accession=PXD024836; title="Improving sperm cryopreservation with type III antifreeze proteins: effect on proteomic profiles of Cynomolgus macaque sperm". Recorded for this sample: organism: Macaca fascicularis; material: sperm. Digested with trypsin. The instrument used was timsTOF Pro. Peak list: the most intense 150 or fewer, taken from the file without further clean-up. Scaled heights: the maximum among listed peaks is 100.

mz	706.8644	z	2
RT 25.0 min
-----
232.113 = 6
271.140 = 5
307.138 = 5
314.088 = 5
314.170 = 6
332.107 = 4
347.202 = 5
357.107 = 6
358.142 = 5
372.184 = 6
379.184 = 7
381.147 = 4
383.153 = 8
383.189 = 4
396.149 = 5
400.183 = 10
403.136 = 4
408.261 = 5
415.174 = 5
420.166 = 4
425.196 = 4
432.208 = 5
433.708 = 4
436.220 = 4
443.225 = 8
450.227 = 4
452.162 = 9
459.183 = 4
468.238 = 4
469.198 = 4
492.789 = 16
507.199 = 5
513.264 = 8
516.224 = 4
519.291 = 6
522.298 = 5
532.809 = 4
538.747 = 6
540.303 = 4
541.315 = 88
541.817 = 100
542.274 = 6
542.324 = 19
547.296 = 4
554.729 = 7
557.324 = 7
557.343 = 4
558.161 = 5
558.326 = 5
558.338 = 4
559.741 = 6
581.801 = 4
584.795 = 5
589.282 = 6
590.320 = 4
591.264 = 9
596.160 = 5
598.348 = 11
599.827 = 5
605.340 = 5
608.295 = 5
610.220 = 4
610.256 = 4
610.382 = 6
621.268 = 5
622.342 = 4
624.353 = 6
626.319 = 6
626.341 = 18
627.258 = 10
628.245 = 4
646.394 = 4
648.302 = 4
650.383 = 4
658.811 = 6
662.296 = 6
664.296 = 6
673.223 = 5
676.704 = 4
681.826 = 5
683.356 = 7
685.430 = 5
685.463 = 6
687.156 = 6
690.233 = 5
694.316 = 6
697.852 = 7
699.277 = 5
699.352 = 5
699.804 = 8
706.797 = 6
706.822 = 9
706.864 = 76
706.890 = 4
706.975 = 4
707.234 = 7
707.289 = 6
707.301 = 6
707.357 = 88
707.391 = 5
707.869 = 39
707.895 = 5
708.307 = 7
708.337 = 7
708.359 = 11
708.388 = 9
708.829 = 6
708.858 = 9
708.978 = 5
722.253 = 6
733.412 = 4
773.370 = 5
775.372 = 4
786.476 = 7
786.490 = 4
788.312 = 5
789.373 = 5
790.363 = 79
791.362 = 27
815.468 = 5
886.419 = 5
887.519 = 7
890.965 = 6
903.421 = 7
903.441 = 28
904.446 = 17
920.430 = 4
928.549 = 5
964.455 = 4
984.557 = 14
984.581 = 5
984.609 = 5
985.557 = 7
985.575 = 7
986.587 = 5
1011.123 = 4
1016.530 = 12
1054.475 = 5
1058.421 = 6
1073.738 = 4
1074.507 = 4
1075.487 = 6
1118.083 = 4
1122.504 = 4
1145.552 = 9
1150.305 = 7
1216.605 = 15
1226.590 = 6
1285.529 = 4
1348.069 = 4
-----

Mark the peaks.
332.107	b3
347.202	y3
492.789	y9++
532.809	y10-NH3++
540.303	y5-NH3
541.315	y10++
541.817	y10++ 13C
542.324	y10++ 13C2
557.343	y5
590.320	y11-NH3++
627.258	b6
685.430	y6
697.852	prec-H2O++
706.864	prec++
786.476	y7
887.519	y8
984.581	y9

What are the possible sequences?
TDDPPTTKPLTAR
How sure: 0.99
Competing matches: n/a

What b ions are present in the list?
b3 and b6.

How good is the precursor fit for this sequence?
m/z (calc) = 706.8726; error = -11.6 ppm.

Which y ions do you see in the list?
y3, y5, y6, y7, y8, y9 and y10.

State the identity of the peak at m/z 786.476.
m/z 786.476 is identified as y7, representing the last 7 residues (TKPLTAR), charge 1+.